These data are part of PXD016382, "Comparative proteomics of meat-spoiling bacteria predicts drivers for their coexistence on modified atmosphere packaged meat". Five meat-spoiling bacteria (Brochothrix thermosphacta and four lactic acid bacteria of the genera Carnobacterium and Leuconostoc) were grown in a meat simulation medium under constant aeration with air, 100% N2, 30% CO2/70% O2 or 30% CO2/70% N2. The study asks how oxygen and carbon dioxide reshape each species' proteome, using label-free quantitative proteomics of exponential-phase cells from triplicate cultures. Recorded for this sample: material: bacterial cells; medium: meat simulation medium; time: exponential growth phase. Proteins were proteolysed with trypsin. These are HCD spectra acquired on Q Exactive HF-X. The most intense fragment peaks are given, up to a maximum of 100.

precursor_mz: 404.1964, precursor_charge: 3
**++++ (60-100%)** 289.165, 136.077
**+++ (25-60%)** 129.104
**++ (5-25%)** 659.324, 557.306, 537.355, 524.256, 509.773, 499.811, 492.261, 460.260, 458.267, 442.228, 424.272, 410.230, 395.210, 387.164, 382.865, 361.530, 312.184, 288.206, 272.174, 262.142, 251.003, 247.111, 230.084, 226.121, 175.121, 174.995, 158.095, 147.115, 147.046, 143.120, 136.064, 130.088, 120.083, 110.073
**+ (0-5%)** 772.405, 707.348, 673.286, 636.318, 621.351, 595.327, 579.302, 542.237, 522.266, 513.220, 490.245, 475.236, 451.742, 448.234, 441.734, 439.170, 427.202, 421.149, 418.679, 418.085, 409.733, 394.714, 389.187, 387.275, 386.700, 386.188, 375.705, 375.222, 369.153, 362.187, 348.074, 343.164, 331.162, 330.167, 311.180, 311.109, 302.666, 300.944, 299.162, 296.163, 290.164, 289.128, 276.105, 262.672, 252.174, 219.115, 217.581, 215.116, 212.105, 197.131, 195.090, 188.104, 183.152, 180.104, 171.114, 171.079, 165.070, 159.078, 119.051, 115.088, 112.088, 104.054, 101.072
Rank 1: YM[+15.9949]QLHM[+15.9949]IDK
Confidence in the match: 99%
Molecular formula: C52H83N13O16S2 | Theoretical neutral mass: 1209.5522 Da | Error: +12.5 ppm | Explained intensity: 38% | Bond coverage: 8 of 8 | From protein: Glycine--tRNA ligase beta subunit (glyS, A0ABS7V3V9) | Location: 664-672 | Neutral mass: 1209.567 Da | Order not fixed by the main ion series: none
Labelled peaks: 147.115 [y1], 262.142 [y2], 375.222 [y3], 522.266 [y4], 659.324 [y5], 330.167 [y5 2+], 772.405 [y6], 386.700 [y6 2+], 524.256 [y8 2+], 311.109 [b2], 439.170 [b3], 418.679 [b6 2+], 129.104 [y1-H2O], 130.088 [y1-NH3], 458.267 [y4-CH4SO], 595.327 [y5-CH4SO], 441.734 [y7-H2O 2+], 442.228 [y7-NH3 2+], 492.261 [y8-CH4SO 2+], 247.111 [b2-CH4SO], 421.149 [b3-H2O], 382.865 [precursor-CH4SO 3+], 389.187 [M[+15.9949]QL internal], 513.220 [HM[+15.9949]ID internal], 101.072 [Q immonium], 104.054 [M immonium], 110.073 [H immonium], 136.077 [Y immonium]